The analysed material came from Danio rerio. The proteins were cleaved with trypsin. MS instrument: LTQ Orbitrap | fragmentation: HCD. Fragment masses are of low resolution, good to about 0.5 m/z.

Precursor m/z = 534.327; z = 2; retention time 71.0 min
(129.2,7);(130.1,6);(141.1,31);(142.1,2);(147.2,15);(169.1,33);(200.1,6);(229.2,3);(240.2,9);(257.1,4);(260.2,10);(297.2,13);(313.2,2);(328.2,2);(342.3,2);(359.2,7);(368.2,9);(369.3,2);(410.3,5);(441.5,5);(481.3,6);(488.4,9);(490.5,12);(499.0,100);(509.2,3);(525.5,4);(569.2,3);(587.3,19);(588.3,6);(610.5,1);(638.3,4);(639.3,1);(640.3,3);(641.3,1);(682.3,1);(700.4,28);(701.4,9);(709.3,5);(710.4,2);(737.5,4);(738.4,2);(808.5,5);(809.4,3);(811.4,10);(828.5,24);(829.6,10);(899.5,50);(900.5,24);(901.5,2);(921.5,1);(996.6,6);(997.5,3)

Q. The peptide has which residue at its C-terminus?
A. Lysine, K.

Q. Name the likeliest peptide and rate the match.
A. APAQIVEVLK (almost certain, 99%)

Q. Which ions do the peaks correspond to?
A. 129.2 [y1-H2O] | 141.1 [a2] | 147.2 [y1] | 169.1 [b2] | 240.2 [b3] | 260.2 [y2] | 359.2 [y3] | 368.2 [b4] | 369.3 [b4 13C] | 481.3 [b5] | 488.4 [y4] | 499.0 [y9++] | 525.5 [precursor-H2O++] | 587.3 [y5] | 588.3 [y5 13C] | 700.4 [y6] | 701.4 [y6 13C] | 709.3 [b7] | 710.4 [b7 13C] | 808.5 [b8] | 809.4 [b8 13C] | 811.4 [y7-NH3] | 828.5 [y7] | 829.6 [y7 13C] | 899.5 [y8] | 900.5 [y8 13C] | 921.5 [b9] | 996.6 [y9] | 997.5 [y9 13C]

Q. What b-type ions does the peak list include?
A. b2, b3, b4, b5, b7, b8 and b9.